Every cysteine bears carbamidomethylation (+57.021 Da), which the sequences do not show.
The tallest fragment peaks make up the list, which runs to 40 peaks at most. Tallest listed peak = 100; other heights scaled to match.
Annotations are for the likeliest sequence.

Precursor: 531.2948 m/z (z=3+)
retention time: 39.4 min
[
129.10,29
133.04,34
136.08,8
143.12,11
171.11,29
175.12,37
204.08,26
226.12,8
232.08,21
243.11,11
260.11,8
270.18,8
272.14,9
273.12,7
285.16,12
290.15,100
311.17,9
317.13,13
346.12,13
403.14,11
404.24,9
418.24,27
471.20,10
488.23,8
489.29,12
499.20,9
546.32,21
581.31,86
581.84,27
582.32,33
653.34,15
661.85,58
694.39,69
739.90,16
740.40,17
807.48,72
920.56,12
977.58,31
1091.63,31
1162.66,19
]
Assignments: y1 +R = 175.12; y2 +D = 290.15; y3 +K = 418.24; y4 +Y = 581.31; y5 +I = 694.39; y6 +L = 807.48; y6++ = 404.24; y7 +L = 920.56; y8 +G = 977.58; y8++ = 489.29; y9 +N = 1091.63; y9++ = 546.32; y10 +A = 1162.66; y10++ = 581.84; y11++ +C = 661.85; y13++ +GV = 739.90; b2 +LG = 171.11; b3 +V = 270.18; y2-H2O = 272.14; y2-NH3 = 273.12; y11-NH3++ = 653.34; a2 = 143.12; int CA-CO = 204.08; int CA = 232.08; int ANG = 243.11; int VC = 260.11; int NGL = 285.16; int GVC = 317.13; int CAN = 346.12; int CANG = 403.14; immonium C(cam) = 133.04; immonium Y = 136.08; y13++ iso1 = 740.40
Possible peptides:
  LGVCANGLLIYKDR [99%]
Mass error: +4.6 ppm
Share of listed intensity explained: 89%
Backbone bonds with an ion: 13 of 13
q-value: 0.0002
Protein: Band 4.1-like protein 2 (EPB41L2, O43491)

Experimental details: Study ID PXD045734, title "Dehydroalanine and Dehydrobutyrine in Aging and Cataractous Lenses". organism=Homo sapiens. Sample conditions: material: lens fiber cells; extract: urea-insoluble fraction; lens region: inner nucleus. The enzyme used for digestion was trypsin. These are HCD spectra acquired on Q Exactive.